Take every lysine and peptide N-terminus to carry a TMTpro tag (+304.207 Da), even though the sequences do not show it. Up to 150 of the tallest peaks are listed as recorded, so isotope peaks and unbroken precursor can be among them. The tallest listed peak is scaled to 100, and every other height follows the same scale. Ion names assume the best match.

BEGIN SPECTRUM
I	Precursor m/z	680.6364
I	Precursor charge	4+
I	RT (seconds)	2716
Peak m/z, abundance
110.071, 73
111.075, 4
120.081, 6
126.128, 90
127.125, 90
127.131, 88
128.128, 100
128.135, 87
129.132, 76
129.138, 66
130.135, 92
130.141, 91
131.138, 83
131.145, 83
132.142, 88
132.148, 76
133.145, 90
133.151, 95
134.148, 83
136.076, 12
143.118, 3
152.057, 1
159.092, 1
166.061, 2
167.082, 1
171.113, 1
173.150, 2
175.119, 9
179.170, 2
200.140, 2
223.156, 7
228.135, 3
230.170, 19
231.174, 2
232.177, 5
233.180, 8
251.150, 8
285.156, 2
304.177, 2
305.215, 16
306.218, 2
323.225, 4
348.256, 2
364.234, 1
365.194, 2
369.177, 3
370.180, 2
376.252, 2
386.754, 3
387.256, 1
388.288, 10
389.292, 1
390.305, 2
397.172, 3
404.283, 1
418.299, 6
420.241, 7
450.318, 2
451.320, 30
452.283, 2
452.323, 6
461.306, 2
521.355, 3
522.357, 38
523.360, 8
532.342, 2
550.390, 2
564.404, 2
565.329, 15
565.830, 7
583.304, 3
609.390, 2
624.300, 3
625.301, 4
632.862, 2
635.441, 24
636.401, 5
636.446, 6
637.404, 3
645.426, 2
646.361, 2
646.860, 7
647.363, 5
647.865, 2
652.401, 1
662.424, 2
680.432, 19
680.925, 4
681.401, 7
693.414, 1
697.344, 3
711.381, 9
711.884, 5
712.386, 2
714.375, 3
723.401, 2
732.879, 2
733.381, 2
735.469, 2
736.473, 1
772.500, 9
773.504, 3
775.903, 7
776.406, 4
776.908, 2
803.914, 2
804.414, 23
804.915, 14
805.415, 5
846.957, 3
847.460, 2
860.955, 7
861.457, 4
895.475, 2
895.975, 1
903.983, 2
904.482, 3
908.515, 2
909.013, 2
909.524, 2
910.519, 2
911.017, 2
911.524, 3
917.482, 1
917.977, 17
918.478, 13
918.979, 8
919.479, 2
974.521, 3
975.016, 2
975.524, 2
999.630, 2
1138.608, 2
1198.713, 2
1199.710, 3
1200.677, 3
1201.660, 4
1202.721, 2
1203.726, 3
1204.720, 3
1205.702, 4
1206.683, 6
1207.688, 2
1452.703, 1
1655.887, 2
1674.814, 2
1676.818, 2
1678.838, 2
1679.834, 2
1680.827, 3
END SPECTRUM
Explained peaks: 451.320 y1, 522.357 y2, 635.441 y3, 772.500 y4, 386.754 y4++, 999.630 y6, 420.241 b1, 583.304 b2, 697.344 b3, 565.329 b4++, 646.860 b5++, 711.381 b6++, 775.903 b7++, 804.414 b8++, 860.955 b9++, 917.977 b10++, 974.521 b11++, 143.118 int(GI-CO), 171.113 int(GI), 200.140 int(IN-CO), 223.156 int(IH-CO), 228.135 int(IN), 251.150 int(IH), 285.156 int(GIN), 364.234 int(IHL), 365.194 int(NIH), 110.071 immonium H, 136.076 immonium Y, 305.215 intact tag, 126.128 tag reporter, 127.125 tag reporter, 127.131 tag reporter, 128.128 tag reporter, 128.135 tag reporter, 129.132 tag reporter, 129.138 tag reporter, 130.135 tag reporter, 130.141 tag reporter, 131.138 tag reporter, 131.145 tag reporter, 132.142 tag reporter, 132.148 tag reporter, 133.145 tag reporter, 133.151 tag reporter, 134.148 tag reporter, 111.075 immonium H M+1, 306.218 intact tag M+1, 387.256 y4++ M+1, 452.323 y1 M+1, 523.360 y2 M+1, 565.830 b4++ M+1, 636.446 y3 M+1, 647.363 b5++ M+1, 647.865 b5++ M+2, 711.884 b6++ M+1, 712.386 b6++ M+2, 773.504 y4 M+1, 776.406 b7++ M+1, 776.908 b7++ M+2, 804.915 b8++ M+1, 805.415 b8++ M+2, 861.457 b9++ M+1, 918.478 b10++ M+1, 918.979 b10++ M+2, 919.479 b10++ M+3, 975.016 b11++ M+1, 975.524 b11++ M+2
Sequence: DYNKYEEGINIHLAK [near certain, 99%]
PTMs: only the fixed ones; Calculated monoisotopic mass: 2718.5163 Da; Mass error: +0.1 ppm; Bonds covered: 14 of 14; Source protein: Cleavage stimulation factor subunit 3 (CSTF3, Q12996); Protein positions: 189-203; Residues whose order the peaks leave open: none

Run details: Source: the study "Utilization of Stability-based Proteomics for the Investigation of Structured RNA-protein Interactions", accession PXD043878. Sample origin: Homo sapiens. Recorded for this sample: strain: LNCaP; material: nuclear lysate. Enzyme: trypsin. For these measurements the instrument was Orbitrap Exploris 480 and fragmentation was done by HCD.